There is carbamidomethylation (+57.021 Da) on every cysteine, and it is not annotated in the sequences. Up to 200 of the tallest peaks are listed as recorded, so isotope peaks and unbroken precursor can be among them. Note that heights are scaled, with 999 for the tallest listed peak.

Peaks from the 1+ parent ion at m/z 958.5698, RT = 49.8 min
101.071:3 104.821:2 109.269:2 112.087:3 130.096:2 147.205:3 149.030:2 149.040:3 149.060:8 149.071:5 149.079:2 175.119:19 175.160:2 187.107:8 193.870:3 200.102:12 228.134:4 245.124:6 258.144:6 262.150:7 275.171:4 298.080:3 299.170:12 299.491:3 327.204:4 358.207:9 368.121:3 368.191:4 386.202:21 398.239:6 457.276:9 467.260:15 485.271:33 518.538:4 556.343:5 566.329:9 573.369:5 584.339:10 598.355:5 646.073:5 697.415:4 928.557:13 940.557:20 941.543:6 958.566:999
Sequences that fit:
1. SVAQVVLSR 99%
Precursor mass error: +1.9 ppm
Intensity explained: 94%
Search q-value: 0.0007
Protein: Aquaporin-3 (AQP3, Q92482)
Organism: Homo sapiens
Measured neutral mass: 957.563 Da
Matched peaks: imm(Q) (101.071); imm(R-NH3) (112.087); y1 (175.119); b2 (187.107); int AQ (200.102); int QV (228.134); b3 (258.144); y2 (262.150); int VAQ (299.170); int QVV (327.204); a4 (358.207); b4-H2O (368.191); b4 (386.202); int VAQV (398.239); y4-NH3 (457.276); b5-H2O (467.260); b5 (485.271); y5-NH3 (556.343); b6-H2O (566.329); y5 (573.369); b6 (584.339); b7 (697.415); precursor-H2O (940.557); precursor-NH3 (941.543); precursor (958.566)

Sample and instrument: Sample species: Homo sapiens. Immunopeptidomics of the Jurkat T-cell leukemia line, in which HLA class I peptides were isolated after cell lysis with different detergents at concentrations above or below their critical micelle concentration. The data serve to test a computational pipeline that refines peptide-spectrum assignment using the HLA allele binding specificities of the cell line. Detergent lysis, W6/32 anti-HLA class I immunoprecipitation, acid elution, reversed-phase prefractionation pooled into two fractions (odd/even), nano-UPLC-MS/MS on Orbitrap Fusion Lumos, unspecific cleavage, label-free. Experimental condition: strain: Jurkat; material: cells; health: T-cell acute lymphoblastic leukemia; treatment: lysis with sodium deoxycholate; dose: 0.25% (w/v); extract: HLA class I immunoprecipitation (W6/32); fraction: pooled even fractions. The experiment did not involve protease digestion of the sample. Data were collected on Orbitrap Fusion Lumos.